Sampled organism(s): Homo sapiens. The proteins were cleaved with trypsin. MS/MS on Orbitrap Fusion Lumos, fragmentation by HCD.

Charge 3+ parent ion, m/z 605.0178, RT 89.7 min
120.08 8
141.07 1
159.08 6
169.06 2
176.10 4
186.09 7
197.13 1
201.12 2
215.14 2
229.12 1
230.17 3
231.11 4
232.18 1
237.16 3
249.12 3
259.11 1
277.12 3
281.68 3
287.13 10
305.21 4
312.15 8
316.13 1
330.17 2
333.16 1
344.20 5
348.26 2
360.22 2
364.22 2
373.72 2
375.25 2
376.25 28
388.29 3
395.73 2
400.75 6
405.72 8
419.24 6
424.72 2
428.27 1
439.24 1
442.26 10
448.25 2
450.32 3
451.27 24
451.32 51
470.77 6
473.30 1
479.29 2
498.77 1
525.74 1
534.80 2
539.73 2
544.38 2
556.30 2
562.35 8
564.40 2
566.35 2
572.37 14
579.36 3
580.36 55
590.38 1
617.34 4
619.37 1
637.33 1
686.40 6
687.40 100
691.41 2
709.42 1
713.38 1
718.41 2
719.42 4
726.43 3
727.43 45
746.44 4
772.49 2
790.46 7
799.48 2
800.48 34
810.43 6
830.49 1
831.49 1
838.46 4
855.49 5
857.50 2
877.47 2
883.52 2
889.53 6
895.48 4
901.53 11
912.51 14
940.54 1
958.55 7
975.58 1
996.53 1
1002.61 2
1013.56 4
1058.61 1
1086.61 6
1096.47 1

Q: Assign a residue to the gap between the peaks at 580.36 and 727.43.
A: gap=147.07; residue=phenylalanine (F); residue mass=147.07

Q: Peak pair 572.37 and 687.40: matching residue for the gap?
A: The step is 115.03; aspartate (D) has residue mass 115.03 and matches it.

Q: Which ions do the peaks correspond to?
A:
* 120.08 = imm(F)
* 141.07 = internal-TG-H2O
* 159.08 = internal-TG
* 186.09 = internal-GQ
* 197.13 = internal-PV
* 201.12 = internal-DI-CO
* 215.14 = internal-IT
* 229.12 = internal-DI
* 249.12 = internal-FE-CO
* 259.11 = internal-FE-H2O
* 277.12 = internal-FE
* 281.68 = y2-H2O++
* 287.13 = internal-TGQ
* 305.21 = intact tag
* 312.15 = internal-PVD
* 330.17 = internal-DIT
* 333.16 = internal-GQF
* 348.26 = a1
* 364.22 = y3++
* 376.25 = b1
* 419.24 = y4-H2O++
* 448.25 = y5-NH3++
* 451.32 = y1
* 473.30 = b2
* 498.77 = y6-NH3++
* 544.38 = a3
* 562.35 = y2-H2O
* 572.37 = b3
* 580.36 = y2
* 687.40 = b4
* 709.42 = y3-H2O
* 727.43 = y3
* 772.49 = a5
* 800.48 = b5
* 838.46 = y4-NH3
* 855.49 = y4
* 883.52 = b6-H2O
* 895.48 = y5-NH3
* 901.53 = b6
* 912.51 = y5
* 940.54 = b7-H2O
* 958.55 = b7
* 996.53 = y6-NH3
* 1013.56 = y6
* 1058.61 = a8
* 1086.61 = b8

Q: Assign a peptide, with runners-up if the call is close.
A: {"(+304.21)-APVDITGQFEK(+304.21)": "99%"}

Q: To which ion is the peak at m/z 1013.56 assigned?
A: The m/z 1013.56 peak is y6, meaning the last 6 residues (TGQFEK), charge 1+.

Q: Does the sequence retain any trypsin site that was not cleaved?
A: No site was missed.

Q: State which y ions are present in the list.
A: y1, y2, y3, y4, y5 and y6.

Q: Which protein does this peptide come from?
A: Cysteine--tRNA ligase, cytoplasmic (CARS1, P49589), residues 472 to 482.